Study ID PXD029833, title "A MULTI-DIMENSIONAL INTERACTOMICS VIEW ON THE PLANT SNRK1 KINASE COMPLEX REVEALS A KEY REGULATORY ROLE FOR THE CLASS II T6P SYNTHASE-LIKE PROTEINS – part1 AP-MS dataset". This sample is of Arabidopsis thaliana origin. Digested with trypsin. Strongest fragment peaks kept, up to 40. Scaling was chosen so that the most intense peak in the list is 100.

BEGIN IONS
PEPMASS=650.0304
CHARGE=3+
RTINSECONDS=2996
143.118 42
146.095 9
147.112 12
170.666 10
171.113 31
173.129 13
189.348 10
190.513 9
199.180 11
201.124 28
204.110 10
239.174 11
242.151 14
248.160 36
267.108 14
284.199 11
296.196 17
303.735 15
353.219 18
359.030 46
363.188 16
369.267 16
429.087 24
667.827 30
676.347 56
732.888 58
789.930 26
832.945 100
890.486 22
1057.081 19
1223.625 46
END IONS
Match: GLLSLLQGADKLQTFDTK [highly likely, 90%]
Molecular formula: C87H146N22O28
Theoretical neutral mass: 1947.0677 Da
Precursor error: +0.9 ppm
Intensity explained: 66%
Cleavages seen: 8 of 17
Precursor neutral mass: 1947.069 Da
Peak identities: a2 at 143.118 | y1 at 147.112 | b2 at 171.113 | internal LS-CO at 173.129 | internal LS at 201.124 | internal LQ at 242.151 | y2 at 248.160 | b3 at 284.199 | b4-H2O at 353.219 | y3 at 363.188 | y12-NH3++ at 667.827 | y12++ at 676.347 | y13++ at 732.888 | y15++ at 832.945 | y11 at 1223.625